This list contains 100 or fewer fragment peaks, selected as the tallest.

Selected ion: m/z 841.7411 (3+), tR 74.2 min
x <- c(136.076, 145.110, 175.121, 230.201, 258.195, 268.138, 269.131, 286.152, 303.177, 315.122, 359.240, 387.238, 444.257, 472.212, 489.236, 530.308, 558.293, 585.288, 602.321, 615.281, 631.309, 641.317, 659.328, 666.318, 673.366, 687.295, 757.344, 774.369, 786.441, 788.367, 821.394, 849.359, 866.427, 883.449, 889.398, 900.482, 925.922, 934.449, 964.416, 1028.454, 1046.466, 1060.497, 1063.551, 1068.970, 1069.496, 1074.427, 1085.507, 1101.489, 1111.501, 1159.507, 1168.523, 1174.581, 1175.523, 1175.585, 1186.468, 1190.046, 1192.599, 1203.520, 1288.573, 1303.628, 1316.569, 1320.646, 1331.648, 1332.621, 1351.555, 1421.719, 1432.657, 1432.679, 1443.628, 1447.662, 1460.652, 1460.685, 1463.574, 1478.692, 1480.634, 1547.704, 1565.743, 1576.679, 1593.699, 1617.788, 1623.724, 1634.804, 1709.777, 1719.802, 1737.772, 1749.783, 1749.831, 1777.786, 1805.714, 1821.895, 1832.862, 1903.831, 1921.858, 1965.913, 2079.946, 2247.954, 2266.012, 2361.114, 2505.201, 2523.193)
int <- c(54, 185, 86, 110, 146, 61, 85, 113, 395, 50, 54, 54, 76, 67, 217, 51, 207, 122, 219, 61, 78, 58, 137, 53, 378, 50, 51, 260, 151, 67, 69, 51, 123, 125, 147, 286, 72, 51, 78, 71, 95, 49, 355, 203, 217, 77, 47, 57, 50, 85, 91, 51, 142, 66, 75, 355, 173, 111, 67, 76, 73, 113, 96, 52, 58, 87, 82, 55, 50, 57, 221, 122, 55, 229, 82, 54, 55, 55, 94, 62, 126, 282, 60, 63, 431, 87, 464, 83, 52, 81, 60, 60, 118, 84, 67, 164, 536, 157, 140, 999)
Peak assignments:
- 175.121: y1
- 303.177: y2
- 489.236: y4
- 602.321: y5
- 673.366: y6
- 786.441: y7
- 900.482: y8
- 1063.551: y9
- 1192.599: y10
- 1320.646: y11
- 1421.719: y12
- 1478.692: y13
- 1634.804: y14
- 1749.831: y15
- 1965.913: y17
- 2079.946: y18
- 2266.012: y20
- 258.195: b1
- 387.238: b2
- 444.257: b3
- 558.293: b4
- 774.369: b6
- 889.398: b7
- 1331.648: b11
- 666.318: b11(2+)
- 1460.685: b12
- 1623.724: b13
- 1737.772: b14
- 925.922: b15(2+)
- 1921.858: b16
- 286.152: y2-NH3
- 472.212: y4-NH3
- 585.288: y5-NH3
- 883.449: y8-NH3
- 1174.581: y10-H2O
- 1175.585: y10-NH3
- 1303.628: y11-NH3
- 1617.788: y14-NH3
- 866.427: y15-H2O(2+)
- 1060.497: y19-NH3(2+)
- 757.344: b6-NH3
- 1028.454: b8-NH3
- 1085.507: b9-NH3
- 1443.628: b12-NH3
- 1719.802: b14-H2O
- 1832.862: b15-H2O
- 230.201: a1
- 359.240: a2
- 1432.679: a12
- 1709.777: a14
- 2523.193: prec
- 136.076: Imm-Y
- 145.110: whole tag
Match: [iTRAQ4plex]-LEGNTDDRGTQEYNLALGEQR [99%]
Molecular formula: C101[13C]3H167N32[15N]O40 | Monoisotopic mass: 2522.2119 Da | Mass error: -4.1 ppm | Matched intensity: 67% | Cleavages seen: 18 of 20 | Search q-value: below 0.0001 | Source protein: Peptidoglycan-associated lipoprotein (pal, A0A2W1KF99) | Taxon: Acidithiobacillus ferrooxidans | Observed mass: 2522.201 Da | Order taken from the database: T5-D6, G18-E19

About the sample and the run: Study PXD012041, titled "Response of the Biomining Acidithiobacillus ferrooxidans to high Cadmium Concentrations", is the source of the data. The biological source of the sample is Acidithiobacillus ferrooxidans ATCC 53993. Recorded for this sample: strain: ATCC 53993; material: cells; itraq mix: control (114), adapted to 100 mM CdSO4 (115), 60 min shock in 75 mM CdSO4 (116). Protease: trypsin. Measurements were performed with TripleTOF 5600 as the instrument.